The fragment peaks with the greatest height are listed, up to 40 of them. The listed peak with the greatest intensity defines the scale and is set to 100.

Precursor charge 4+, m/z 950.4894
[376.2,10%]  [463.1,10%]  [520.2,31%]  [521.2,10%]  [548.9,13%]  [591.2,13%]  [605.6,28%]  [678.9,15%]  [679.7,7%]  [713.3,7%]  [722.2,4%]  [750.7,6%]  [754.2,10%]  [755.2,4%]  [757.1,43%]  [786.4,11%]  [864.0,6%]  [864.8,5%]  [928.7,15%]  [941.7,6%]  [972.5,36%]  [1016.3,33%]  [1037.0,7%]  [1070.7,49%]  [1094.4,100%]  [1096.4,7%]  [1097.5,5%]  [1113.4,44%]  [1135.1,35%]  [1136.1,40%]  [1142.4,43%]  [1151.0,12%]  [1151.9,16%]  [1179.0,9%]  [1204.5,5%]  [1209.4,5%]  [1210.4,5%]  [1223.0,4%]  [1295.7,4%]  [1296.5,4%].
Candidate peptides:
1. (tmt)-VSYPLC(cam)FIFSSPVGC(cam)K(tmt)PEQQMMYAGSK(tmt) 0.99
Molecular formula: C163[13C]12H271N36[15N]3O46S4
Calculated monoisotopic mass: 3797.9262 Da
Mass error: +0.6 ppm
Explained intensity: 54%
Backbone bonds with an ion: 14 of 26
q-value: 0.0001
Neutral mass: 3797.928 Da
Ions assigned:
376.2  y1+
463.1  y2+
520.2  y3+
521.2  y3+ isotope
548.9  b7++
591.2  y4+
678.9  b9++
722.2  b10++
754.2  y5+
755.2  y5+ isotope
757.1  y16+++
786.4  y17+++
928.7  y12++
972.5  b15++
1016.3  y7+
1037.0  y14++
1096.4  b7+
1097.5  b7+ isotope
1135.1  y16++
1142.4  b16-H2O++ or b16-NH3++
1151.0  b16++
1179.0  y17++
1209.4  b8+
1210.4  b8+ isotope
1295.7  y19++

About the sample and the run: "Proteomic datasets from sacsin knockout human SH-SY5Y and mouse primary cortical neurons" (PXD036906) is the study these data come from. Source organism: Mus musculus. Lysates acetone precipitated, reduced, alkylated, trypsin digested, TMT labelled and mixed, high pH reversed-phase fractionated into 24 concatenated fractions; nanoLC C18 on Orbitrap Fusion Lumos in SPS-MS3 mode. The proteins underwent trypsin digestion. Peptides were fragmented with CID. Fragments were measured at unit resolution, so match them within 0.5 m/z.